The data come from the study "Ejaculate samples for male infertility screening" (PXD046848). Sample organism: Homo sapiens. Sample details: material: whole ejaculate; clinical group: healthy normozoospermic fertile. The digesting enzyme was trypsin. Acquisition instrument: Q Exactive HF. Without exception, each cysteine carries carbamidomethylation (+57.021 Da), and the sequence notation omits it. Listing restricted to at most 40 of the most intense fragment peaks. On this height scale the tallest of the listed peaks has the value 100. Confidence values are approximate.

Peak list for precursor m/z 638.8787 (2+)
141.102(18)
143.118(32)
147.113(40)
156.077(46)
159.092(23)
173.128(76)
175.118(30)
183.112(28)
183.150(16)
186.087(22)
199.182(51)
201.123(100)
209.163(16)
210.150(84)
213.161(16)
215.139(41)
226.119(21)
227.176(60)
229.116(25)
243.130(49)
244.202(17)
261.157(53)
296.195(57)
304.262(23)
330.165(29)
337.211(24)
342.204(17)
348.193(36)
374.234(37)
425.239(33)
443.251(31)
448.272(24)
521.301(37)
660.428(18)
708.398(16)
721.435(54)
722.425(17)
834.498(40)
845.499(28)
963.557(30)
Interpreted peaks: 201.123 b2, 173.128 a2, 296.195 b3-H2O, 721.435 y6, 261.157 y2, 834.498 y7, 147.113 y1, 374.234 y3, 521.301 y4, 348.193 internal SLF, 425.239 b4-H2O, 443.251 b4, 963.557 y8, 330.165 internal SLE, 183.112 b2-H2O
Top candidate: LSLEISLFLNK (0.99)
Modifications: none; Chemical formula: C60H101N13O17; Precursor mass error: -0.8 ppm; Explained intensity: 48%; Bond coverage: 8 of 10; Protein's organism: Homo sapiens